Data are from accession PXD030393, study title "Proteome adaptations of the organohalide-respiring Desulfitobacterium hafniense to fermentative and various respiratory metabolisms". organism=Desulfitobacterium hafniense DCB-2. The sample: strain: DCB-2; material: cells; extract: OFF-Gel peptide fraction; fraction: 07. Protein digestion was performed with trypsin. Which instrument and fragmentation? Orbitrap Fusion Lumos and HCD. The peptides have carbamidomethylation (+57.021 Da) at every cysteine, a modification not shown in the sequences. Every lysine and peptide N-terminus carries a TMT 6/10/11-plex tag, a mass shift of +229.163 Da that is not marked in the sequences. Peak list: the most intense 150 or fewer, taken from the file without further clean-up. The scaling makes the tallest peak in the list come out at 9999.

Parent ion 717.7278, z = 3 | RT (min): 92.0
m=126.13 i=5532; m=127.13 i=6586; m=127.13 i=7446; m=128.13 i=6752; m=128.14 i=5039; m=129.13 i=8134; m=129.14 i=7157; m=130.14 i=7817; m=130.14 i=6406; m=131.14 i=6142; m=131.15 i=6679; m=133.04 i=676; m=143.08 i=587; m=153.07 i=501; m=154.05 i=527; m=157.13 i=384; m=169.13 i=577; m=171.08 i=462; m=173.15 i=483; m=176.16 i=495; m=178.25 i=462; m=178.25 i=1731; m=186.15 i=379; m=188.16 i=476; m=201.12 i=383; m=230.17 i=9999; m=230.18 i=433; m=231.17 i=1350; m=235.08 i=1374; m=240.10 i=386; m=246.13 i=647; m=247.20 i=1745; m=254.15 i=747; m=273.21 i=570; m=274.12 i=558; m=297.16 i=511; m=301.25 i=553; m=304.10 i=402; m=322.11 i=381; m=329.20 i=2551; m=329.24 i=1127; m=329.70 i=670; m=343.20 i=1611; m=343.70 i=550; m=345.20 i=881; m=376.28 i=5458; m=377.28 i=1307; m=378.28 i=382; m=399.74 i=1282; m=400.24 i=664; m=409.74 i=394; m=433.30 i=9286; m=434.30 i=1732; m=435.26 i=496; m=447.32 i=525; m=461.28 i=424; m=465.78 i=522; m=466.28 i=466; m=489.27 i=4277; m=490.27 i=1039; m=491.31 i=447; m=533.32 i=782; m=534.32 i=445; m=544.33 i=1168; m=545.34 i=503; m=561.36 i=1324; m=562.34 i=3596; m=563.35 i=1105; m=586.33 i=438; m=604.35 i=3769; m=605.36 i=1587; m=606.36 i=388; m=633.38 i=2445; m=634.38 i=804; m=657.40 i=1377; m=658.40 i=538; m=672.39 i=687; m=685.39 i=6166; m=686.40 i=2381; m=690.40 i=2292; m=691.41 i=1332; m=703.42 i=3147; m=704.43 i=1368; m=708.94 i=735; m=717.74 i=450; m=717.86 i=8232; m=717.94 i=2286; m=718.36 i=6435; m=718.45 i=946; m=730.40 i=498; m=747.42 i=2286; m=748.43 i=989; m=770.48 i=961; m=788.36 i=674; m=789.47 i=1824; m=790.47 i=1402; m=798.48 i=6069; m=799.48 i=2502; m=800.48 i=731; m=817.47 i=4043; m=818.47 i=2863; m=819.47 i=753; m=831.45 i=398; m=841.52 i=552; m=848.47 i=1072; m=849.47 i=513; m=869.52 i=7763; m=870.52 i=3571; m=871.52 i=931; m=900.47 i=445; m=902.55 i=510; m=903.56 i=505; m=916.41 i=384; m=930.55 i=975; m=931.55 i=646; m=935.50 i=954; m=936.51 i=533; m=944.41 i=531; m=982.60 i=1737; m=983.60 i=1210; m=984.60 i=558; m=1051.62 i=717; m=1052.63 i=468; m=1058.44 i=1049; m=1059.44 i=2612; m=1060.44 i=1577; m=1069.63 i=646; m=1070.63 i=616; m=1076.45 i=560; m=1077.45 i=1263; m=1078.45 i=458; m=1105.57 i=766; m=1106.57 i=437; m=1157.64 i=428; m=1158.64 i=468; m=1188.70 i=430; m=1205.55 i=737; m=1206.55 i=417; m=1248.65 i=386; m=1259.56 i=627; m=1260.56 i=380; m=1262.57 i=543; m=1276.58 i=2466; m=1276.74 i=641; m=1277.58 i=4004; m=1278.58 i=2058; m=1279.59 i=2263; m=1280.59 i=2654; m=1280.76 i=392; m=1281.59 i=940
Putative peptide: VCPVLAISM[Oxidation]STNAEGK
Posterior probability: 99%
Modifications: oxidation on M9
Formula: C86[13C]8H161N21[15N]2O29S2
Monoisotopic mass: 2150.1481 Da
Mass error: +6.3 ppm
Intensity explained: 62%
Cleavages seen: 15 of 15
Precursor neutral mass: 2150.162 Da
Stretches of unproven order: none
Ion assignments: 126.13: reporter, 127.13: reporter, 127.13: reporter, 128.13: reporter, 128.14: reporter, 129.13: reporter, 129.14: reporter, 130.14: reporter, 130.14: reporter, 131.14: reporter, 131.15: reporter, 133.04: imm(C(cam)), 201.12: internal-IS, 230.17: cleaved tag, 231.17: cleaved tag 13C, 235.08: internal-SM[Oxidation], 301.25: a1+, 304.10: internal-SM[Oxidation]S-H2O, 322.11: internal-SM[Oxidation]S, 329.24: b1+, 376.28: y1+, 377.28: y1+ 13C, 378.28: y1+ 13C2, 433.30: y2+, 434.30: y2+ 13C, 461.28: a2+, 489.27: b2+, 490.27: b2+ 13C, 544.33: y3-H2O+, 545.34: y3-H2O+ 13C, 562.34: y3+, 563.35: y3+ 13C, 586.33: b3+, 633.38: y4+, 634.38: y4+ 13C, 657.40: a4+, 658.40: a4+ 13C, 685.39: b4+, 686.40: b4+ 13C, 730.40: y5-NH3+, 747.42: y5+, 748.43: y5+ 13C, 770.48: a5+, 798.48: b5+, 799.48: b5+ 13C, 800.48: b5+ 13C2, 831.45: y6-NH3+, 841.52: a6+, 848.47: y6+, 849.47: y6+ 13C, 869.52: b6+, 870.52: b6+ 13C, 871.52: b6+ 13C2, 935.50: y7+, 936.51: y7+ 13C, 982.60: b7+, 983.60: b7+ 13C, 984.60: b7+ 13C2, 1051.62: b8-H2O+, 1052.63: b8-H2O+ 13C, 1069.63: b8+, 1105.57: y9-CH4SO+, 1106.57: y9-CH4SO+ 13C